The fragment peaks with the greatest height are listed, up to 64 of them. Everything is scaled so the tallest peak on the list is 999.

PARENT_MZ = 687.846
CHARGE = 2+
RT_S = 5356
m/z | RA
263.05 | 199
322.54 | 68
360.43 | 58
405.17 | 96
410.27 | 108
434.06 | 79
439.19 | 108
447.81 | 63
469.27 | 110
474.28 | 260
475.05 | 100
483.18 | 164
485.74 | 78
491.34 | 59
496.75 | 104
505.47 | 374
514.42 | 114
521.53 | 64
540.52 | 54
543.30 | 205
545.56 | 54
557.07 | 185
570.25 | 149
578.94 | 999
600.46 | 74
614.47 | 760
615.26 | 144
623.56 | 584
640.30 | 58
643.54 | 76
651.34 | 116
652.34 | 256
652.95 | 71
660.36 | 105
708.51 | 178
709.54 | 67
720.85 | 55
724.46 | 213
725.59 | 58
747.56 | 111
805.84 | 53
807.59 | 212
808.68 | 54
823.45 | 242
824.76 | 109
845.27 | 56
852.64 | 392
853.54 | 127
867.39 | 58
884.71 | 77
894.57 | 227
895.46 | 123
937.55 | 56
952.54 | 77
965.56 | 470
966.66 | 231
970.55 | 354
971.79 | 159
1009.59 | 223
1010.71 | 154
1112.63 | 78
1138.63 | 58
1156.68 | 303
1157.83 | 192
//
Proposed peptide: AFWYRKLFDE, 99%
Formula: C68H91N15O16
Monoisotopic mass: 1373.6768 Da
Intensity explained: 52%
Species: Schizosaccharomyces pombe
Fragment assignments:
263.05 → y2
410.27 → y3
651.34 → y5
807.59 → y6
970.55 → y7
1156.68 → y8
578.94 → y8(2+)
652.34 → y9(2+)
405.17 → b3
724.46 → b5
852.64 → b6
965.56 → b7
1112.63 → b8
557.07 → b8(2+)
614.47 → b9(2+)
952.54 → y7-18
1138.63 → y8-18
540.52 → a4
937.55 → a7
725.59 → b5+i
808.68 → y6+i
853.54 → b6+i
966.66 → b7+i
1157.83 → y8+i

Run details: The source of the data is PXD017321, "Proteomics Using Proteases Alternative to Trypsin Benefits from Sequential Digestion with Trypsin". Sample origin: Schizosaccharomyces pombe OY26. The sample: strain: oy26; material: whole cell lysate; extract: in-gel digest with GluC. Peptides were produced with Glu-C as the protease. Instrument: LTQ Orbitrap Elite, CID. Low-resolution MS/MS; allow 0.5 m/z on fragment masses.